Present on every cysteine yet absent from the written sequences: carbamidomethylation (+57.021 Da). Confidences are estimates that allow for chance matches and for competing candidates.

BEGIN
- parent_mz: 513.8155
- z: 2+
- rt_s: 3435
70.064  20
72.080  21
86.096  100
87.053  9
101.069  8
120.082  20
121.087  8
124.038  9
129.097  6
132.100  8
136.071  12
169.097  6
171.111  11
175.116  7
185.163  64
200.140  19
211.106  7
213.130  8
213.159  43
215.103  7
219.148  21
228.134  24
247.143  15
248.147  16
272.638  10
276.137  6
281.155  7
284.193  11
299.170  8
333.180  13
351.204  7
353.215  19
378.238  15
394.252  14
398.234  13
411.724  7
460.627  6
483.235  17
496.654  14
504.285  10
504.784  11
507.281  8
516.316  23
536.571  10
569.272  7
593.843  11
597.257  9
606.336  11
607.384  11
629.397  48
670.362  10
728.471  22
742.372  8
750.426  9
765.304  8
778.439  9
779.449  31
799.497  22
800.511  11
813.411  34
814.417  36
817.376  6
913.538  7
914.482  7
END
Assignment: LNAVLLVER (prob. 0.90)
Mods: none; Share of listed intensity explained: 34%; Cleavages seen: 6 of 8; From protein: Glycosyltransferase (L484_018527, W9S3Q8); Order not fixed by the main ion series: L6-E8
What each peak is: 72.080 Imm-V; 86.096 Imm-L/I; 175.116 y1; 200.140 a2; 211.106 b2-NH3; 228.134 b2; 281.155 b3-H2O; 284.193 int(AVL); 299.170 b3; 398.234 b4; 516.316 y4; 607.384 b6-NH3; 629.397 y5; 728.471 y6; 799.497 y7; 913.538 y8

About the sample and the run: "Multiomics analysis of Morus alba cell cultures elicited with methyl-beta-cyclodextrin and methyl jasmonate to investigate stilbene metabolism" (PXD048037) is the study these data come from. The analysed material came from Morus alba. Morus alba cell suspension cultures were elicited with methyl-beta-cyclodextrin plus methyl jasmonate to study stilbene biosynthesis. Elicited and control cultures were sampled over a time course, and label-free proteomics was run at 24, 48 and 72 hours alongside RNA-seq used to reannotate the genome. Experimental condition: material: suspension culture cells; extract: total protein, phenol extraction, tryptic digest; time: 72 h. The protease used was trypsin. The mass spectrometer used was 6550 iFunnel Q-TOF LC/MS, with CID as the fragmentation method.